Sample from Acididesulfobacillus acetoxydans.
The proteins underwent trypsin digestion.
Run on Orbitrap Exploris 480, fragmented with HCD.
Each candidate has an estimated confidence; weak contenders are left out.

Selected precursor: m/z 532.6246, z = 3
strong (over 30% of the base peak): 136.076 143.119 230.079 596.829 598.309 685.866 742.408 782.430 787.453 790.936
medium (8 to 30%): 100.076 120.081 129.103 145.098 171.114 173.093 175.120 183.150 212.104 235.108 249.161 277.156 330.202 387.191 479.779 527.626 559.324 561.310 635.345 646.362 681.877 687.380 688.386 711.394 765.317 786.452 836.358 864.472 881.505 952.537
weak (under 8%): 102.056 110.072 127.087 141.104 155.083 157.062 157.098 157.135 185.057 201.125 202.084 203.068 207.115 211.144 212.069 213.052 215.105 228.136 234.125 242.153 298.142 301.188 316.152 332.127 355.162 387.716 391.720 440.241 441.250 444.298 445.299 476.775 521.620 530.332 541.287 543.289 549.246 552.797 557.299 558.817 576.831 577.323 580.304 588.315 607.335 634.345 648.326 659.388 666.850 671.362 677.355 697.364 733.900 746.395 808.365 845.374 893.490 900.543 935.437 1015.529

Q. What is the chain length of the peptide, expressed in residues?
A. Length: 17 residues.

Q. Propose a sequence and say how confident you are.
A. ATGVDSLAVAIGTAHGR
Conf.: high
Competing matches: n/a

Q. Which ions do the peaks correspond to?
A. 782.430: y(8) | 598.309: y(6) | 711.394: y(7) | 881.505: y(9) | 145.098: a(2) | 175.120: y(1) | 952.537: y(10) | 173.093: b(2) | 212.104: b(3)-H2O | 864.472: y(9)-NH3 | 387.191: int. DSLA | 541.287: y(5) | 634.345: y(13)++ | 110.072: imm(H) | 155.083: b(2)-H2O | 441.250: y(9)++ | 440.241: y(4) | 316.152: int. DSL | 476.775: y(10)++ | 580.304: y(6)-H2O | 298.142: int. DSL-H2O | 391.720: y(8)++ | 242.153: int. AVA | 576.831: y(12)++